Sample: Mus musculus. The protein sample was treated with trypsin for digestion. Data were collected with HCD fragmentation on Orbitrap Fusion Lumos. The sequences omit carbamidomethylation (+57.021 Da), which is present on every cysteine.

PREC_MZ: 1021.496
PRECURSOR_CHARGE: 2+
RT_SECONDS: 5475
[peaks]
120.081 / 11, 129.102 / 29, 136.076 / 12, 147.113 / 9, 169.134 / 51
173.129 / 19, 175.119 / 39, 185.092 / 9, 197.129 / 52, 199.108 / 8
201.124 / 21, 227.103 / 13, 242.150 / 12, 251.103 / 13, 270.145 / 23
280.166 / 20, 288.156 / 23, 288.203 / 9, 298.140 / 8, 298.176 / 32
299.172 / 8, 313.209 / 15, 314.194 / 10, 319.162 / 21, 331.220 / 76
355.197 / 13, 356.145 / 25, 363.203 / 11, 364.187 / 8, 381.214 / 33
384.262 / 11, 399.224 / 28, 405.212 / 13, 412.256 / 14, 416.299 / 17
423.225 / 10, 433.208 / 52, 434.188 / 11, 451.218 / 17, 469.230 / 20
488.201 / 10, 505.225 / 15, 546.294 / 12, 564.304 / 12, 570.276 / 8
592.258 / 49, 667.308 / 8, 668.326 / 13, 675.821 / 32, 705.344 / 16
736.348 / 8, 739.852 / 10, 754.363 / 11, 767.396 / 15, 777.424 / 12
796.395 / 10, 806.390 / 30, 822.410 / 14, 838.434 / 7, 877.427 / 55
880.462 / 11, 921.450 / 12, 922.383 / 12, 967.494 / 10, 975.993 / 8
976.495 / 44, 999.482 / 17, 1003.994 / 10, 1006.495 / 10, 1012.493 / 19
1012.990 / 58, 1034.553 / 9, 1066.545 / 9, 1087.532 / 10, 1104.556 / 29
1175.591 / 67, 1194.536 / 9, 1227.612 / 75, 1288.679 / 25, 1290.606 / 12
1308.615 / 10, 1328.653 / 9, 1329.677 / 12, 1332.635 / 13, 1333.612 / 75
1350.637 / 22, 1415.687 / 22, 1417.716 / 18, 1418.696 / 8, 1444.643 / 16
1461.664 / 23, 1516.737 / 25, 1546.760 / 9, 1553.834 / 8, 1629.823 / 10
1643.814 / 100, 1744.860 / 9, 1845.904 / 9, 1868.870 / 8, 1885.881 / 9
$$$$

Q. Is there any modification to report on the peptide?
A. Nope.

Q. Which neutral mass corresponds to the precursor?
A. That works out to 2040.977 Da: (m/z − 1.00728) × 2.

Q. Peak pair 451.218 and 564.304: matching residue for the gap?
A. The difference is 113.086, which corresponds to leucine or isoleucine (L/I), residue mass 113.084.

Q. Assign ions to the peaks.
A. 175.119 = y1 +R, 331.220 = y2 +R, 570.276 = y8^2, 1350.637 = y10 +PN, 675.821 = y10^2, 739.852 = y11^2 +Q, 796.395 = y12^2 +I, 921.450 = y14^2 +SY, 201.124 = b2 +SI, 288.156 = b3 +S, 451.218 = b4 +Y, 564.304 = b5 +I, 313.209 = y2-H2O, 314.194 = y2-NH3, 1332.635 = y10-H2O, 1333.612 = y10-NH3, 667.308 = y10-NH3^2, 1461.664 = y11-NH3, 270.145 = b3-H2O, 433.208 = b4-H2O, 546.294 = b5-H2O, 173.129 = a2, 423.225 = a4, 1012.493 = precursor-H2O^2, 1012.990 = precursor-NH3^2, 364.187 = int. ISY, 405.212 = int. YIQ, 120.081 = immonium F, 136.076 = immonium Y

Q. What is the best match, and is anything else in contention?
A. SISYIQPNTVCFWDRR (0.99)

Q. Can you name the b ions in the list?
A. b2, b3, b4 and b5.

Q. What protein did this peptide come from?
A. Myeloid-associated differentiation marker (Myadm, O35682), residues 276 to 291.

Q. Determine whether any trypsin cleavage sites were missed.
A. Missed cleavages: 1; C-terminal to R15.